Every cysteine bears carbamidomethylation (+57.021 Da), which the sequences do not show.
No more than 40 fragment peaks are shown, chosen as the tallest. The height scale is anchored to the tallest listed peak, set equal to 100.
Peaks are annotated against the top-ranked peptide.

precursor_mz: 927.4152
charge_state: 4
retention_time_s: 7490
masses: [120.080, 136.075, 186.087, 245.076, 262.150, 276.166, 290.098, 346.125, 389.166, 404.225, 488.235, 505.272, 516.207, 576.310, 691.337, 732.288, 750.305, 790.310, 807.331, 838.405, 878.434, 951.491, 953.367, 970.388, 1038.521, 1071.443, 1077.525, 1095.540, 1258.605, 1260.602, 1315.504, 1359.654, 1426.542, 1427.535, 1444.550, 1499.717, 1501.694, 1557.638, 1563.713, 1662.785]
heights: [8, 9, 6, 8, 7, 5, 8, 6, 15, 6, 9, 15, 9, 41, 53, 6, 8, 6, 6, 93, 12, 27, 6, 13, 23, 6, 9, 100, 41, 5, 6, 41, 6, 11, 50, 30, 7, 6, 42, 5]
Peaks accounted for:
mz,ion
120.08,F immonium
136.08,Y immonium
186.09,b2
245.08,internal-ED
276.17,y2
290.10,internal-SSD
346.13,internal-TED
389.17,internal-VSSD
404.23,y3
505.27,y4
516.21,b5
576.31,y5
691.34,y6
732.29,b7-H2O
750.31,b7
790.31,b8-NH3
807.33,b8
838.41,y7
951.49,y8
953.37,b9-NH3
970.39,b9
1038.52,y9
1071.44,b10
1077.53,y10-H2O
1095.54,y10
1258.61,y11
1315.50,b12
1359.65,y12
1426.54,b13-H2O
1427.54,b13-NH3
1444.55,b13
1499.72,y14-CH4SO
1557.64,b14
1563.71,y14
1662.79,y15
Putative peptide: NASNESFGYTEDEIVSSDVVGM(+15.99)TYGSLFDATQTR
Match confidence: secure, 99%
Other contenders: none in contention
PTMs: oxidation on M22; Formula: C157H236N40O62S; Matched intensity: 95%; Stretches of unproven order: N1-A2, S3-E5, S6-F7, E11-D12, V15-V19, G21-M22, T33-R34

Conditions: The sample was taken from Staphylococcus aureus. Protein digestion was performed with trypsin. Recorded on Orbitrap Fusion Lumos.